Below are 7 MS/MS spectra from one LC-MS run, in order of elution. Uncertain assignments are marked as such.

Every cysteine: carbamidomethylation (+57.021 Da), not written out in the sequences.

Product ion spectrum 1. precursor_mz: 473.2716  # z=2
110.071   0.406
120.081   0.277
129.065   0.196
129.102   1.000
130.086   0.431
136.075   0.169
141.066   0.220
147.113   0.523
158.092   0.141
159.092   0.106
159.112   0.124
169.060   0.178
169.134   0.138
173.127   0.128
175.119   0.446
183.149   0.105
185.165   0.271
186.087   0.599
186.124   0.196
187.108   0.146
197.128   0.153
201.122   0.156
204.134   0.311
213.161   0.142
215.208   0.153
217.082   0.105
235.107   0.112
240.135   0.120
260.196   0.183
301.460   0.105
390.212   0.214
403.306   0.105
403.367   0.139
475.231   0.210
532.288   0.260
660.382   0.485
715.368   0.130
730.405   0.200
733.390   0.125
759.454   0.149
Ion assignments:
129.102: y1-H2O
186.087: b2
147.113: y1
660.382: y6
130.086: y1-NH3
204.134: y2
532.288: y5
390.212: y3
186.124: y2-H2O
169.060: b2-NH3
759.454: y7
187.108: y2-NH3
158.092: a2
159.092: W immonium
Hits:
- ANVKAAWGK at M+1 0.99
Modifications: none
Cleavages seen: 6 of 8
Neutral mass: 944.529 Da (M+1 peak)
Stretches of unproven order: A1-N2

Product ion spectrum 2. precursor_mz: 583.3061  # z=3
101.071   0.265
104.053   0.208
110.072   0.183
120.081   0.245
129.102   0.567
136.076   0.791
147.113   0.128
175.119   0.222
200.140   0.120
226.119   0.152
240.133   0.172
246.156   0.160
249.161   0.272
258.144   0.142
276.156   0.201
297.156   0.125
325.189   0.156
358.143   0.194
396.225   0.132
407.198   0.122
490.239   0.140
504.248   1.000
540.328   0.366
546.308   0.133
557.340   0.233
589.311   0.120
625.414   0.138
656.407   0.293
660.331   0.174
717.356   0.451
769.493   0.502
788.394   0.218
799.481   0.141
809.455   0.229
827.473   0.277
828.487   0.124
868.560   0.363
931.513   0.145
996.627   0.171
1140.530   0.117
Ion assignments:
504.248: y4
129.102: y1-H2O
717.356: y7
540.328: b5
827.473: b8
809.455: b8-H2O
788.394: y8
104.053: M immonium
276.156: y2
358.143: int. PME
660.331: y6
258.144: y2-H2O
799.481: a8
147.113: y1
407.198: y3
Hits:
- GRLVNISSMAGGVPMEK at M+2 0.99
Modifications: none
Cleavages seen: 9 of 16
Neutral mass: 1746.896 Da (M+2 peak)
Stretches of unproven order: G1-N5, I6-S8, G12-V13

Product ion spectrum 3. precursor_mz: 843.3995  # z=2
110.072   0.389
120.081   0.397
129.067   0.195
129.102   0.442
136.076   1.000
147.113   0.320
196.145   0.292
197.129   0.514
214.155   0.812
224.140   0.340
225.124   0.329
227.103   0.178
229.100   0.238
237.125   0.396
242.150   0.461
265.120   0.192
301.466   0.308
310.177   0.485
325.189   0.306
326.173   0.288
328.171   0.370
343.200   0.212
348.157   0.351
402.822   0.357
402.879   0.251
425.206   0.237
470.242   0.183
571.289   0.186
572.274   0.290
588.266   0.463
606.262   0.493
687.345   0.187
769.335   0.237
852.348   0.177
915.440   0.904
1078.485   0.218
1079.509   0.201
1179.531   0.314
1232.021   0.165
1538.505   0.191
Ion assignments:
136.076: Y immonium
915.440: y7
214.155: a2
606.262: int. PMVYD
310.177: y2
588.266: y4
242.150: b2
129.102: y1-H2O
237.125: int. TY-CO
328.171: int. PMV
224.140: b2-H2O
225.124: b2-NH3
147.113: y1
1179.531: y9
325.189: b3-H2O
326.173: b3-NH3
229.100: int. PM
425.206: y3
1078.485: y8
343.200: b3
1079.509: b9-H2O
265.120: int. TY
687.345: y5
Hits:
- QLTYTYPMVYDYK at M+1 0.99
Modifications: none
Cleavages seen: 10 of 12
Neutral mass: 1684.784 Da (M+1 peak)
Stretches of unproven order: Q1-L2, P7-M8

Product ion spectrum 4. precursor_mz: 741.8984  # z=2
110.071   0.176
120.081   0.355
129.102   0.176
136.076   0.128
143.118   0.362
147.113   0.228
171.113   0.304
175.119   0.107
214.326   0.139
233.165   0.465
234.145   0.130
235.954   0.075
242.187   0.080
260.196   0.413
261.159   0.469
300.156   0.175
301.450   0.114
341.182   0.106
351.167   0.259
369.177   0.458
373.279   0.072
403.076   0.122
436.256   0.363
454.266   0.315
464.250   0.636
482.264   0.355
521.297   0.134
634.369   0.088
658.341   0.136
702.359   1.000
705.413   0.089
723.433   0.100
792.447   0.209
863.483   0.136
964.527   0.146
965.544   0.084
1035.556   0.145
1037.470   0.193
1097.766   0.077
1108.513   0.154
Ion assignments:
143.118: a2
120.081: F immonium
171.113: b2
147.113: y1
792.447: y8
129.102: y1-H2O
300.156: b3
964.527: y10
1035.556: y11
863.483: y9
521.297: y5
234.145: y2
705.413: y7
634.369: y6
Hits:
- GIEFATASALSSISK at M+1 0.99
Modifications: none
Cleavages seen: 11 of 14
Neutral mass: 1481.782 Da (M+1 peak)
Stretches of unproven order: G1-I2, S11-I13

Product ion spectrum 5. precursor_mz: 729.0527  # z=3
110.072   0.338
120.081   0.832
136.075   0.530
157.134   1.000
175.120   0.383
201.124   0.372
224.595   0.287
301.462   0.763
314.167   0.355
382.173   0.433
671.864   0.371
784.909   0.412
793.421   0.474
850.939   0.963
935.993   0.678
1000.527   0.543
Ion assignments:
157.134: a2
850.939: y15^2+
935.993: y17^2+
1000.527: y18^2+
793.421: y14^2+
784.909: y14-NH3^2+
175.120: y1
314.167: b3
Hits:
- ALEGLDQGITEILMNRPSAR at M+1 0.90
Modifications: none
Cleavages seen: 5 of 19
Neutral mass: 2184.136 Da (M+1 peak)
Stretches of unproven order: A1-L2, G4-L5, Q7-A19

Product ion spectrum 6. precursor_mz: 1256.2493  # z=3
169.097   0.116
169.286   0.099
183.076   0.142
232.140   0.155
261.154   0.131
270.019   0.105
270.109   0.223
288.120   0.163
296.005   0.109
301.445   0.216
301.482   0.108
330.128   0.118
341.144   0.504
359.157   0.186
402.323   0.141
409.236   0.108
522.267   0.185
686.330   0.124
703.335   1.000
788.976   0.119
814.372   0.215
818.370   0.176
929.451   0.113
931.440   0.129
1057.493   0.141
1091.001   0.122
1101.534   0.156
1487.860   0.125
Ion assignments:
703.335: y7
341.144: b4-H2O
270.109: b3-H2O
359.157: b4
818.370: y8
288.120: b3
1101.534: y11
232.140: y2
1057.493: b20-H2O^2+
931.440: y9
169.097: int. PA
Hits:
- DATAICQPSAGVHIVMPGYYSPESMGLLDPATSDGR at M+3 0.50
- DATAICQ(deam)PSAGVHIVMPGYYSPESMGLLDPATSDGR at M+2 0.10
Either deamidation, or the instrument picked a heavier isotope.
Neutral mass: 3765.726 Da (M+3 peak)

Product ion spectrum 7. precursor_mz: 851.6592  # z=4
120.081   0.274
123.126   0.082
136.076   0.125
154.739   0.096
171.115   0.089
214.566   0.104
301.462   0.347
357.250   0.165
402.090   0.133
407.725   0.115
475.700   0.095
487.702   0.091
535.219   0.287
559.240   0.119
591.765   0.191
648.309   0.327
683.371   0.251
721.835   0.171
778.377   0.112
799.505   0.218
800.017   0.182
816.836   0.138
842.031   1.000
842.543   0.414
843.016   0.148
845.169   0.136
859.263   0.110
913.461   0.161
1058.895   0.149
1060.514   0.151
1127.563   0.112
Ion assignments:
648.309: b11^2+
535.219: b9^2+
120.081: F immonium
683.371: y6
591.765: b10^2+
721.835: b12^2+
357.250: y3
913.461: y8
1060.514: y9
778.377: b13^2+
Hits:
- MHRDDGLEDLLFLPSGTTDASAFTEPNDPLK at M+1 0.90
Modifications: none
Cleavages seen: 9 of 30
Neutral mass: 3402.608 Da (M+1 peak)
Stretches of unproven order: M1-D9, P14-A22, T24-E25, P26-D28, P29-K31

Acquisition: This sample is of Sus scrofa domesticus origin. Digestion: trypsin. Spectra were recorded on Q Exactive HF using HCD fragmentation.